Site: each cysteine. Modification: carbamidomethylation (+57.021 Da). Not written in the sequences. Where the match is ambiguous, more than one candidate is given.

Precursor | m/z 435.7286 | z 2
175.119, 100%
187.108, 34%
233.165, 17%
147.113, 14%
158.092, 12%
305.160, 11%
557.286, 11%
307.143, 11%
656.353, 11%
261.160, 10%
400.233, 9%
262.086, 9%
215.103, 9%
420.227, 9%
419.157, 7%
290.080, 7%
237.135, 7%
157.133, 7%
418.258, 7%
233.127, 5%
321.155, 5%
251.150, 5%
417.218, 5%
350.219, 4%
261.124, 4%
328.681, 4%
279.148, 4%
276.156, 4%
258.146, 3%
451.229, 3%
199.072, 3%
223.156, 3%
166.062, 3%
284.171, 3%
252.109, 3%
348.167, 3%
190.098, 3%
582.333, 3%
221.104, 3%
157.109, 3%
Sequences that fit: {"DVVHLCK": 0.98}
Molecular formula: C37H63N11O11S | Share of listed intensity explained: 30% | Bond coverage: 5 of 6 | Organism: Rattus norvegicus | Measured neutral mass: 869.443 Da
Explained peaks:
a2+ 187.108
y1+ 147.113
y4+ 557.286
y2+ 307.143
y5+ 656.353
b2+ 215.103
y3+ 420.227
int VHL 350.219
y5++ 328.681
y4++ 279.148
b4+ 451.229

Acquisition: Organism: Rattus norvegicus. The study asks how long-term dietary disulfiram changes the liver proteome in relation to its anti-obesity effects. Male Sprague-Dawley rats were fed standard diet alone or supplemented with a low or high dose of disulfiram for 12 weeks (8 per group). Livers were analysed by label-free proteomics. Conditions of this sample: strain: Sprague-Dawley; material: liver; treatment: disulfiram; dose: 100 mg/kg body weight; medium: standard diet; time: 12 weeks. Digestion: trypsin. Mass spectrometer: Q Exactive. Fragmentation method: HCD.